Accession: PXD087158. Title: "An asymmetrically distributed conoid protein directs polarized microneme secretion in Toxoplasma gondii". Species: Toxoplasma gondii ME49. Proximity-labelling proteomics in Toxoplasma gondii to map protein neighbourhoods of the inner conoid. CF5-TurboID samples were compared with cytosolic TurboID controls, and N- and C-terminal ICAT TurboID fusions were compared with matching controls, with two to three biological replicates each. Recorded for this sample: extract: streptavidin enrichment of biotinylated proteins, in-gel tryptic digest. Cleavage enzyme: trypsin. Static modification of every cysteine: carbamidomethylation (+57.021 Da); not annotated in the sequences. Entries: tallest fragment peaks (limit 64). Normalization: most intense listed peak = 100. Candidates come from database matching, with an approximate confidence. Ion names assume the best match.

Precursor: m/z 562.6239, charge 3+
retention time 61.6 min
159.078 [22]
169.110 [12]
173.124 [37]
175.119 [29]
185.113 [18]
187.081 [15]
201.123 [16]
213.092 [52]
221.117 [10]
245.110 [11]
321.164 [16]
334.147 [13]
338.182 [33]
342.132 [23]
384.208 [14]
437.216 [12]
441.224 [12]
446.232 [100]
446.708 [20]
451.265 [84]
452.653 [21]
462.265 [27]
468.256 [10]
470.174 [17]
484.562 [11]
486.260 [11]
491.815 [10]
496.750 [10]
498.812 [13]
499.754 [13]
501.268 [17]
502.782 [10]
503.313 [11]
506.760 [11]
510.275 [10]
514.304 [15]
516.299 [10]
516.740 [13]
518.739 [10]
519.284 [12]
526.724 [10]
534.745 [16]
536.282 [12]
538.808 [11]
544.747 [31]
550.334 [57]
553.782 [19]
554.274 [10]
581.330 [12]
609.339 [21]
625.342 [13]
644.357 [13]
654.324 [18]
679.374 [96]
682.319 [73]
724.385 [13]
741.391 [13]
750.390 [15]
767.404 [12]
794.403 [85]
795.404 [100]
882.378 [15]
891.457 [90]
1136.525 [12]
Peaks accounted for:
- 175.119: y1
- 338.182: y2
- 451.265: y3
- 550.334: y4
- 679.374: y5
- 794.403: y6
- 891.457: y7
- 446.232: y7(2+)
- 682.319: b6
- 795.404: b7
- 1136.525: b10
- 741.391: y12-18(2+)
- 159.078: a2
- 654.324: a6
- 767.404: a7
- 342.132: int PDE
Putative peptide: DAFKGYLPDEVLYR, very strong
Calculated mass: 1684.8461 Da | Explained intensity: 54% | Bonds covered: 8 of 13 | Source protein: asparagine synthase (glutamine-hydrolyzing) (TGME49_253430, A0A125YQ68) | Protein positions: 466-479 | Organism: Toxoplasma gondii | Observed mass: 1684.850 Da | Order not fixed by the main ion series: D1-Y6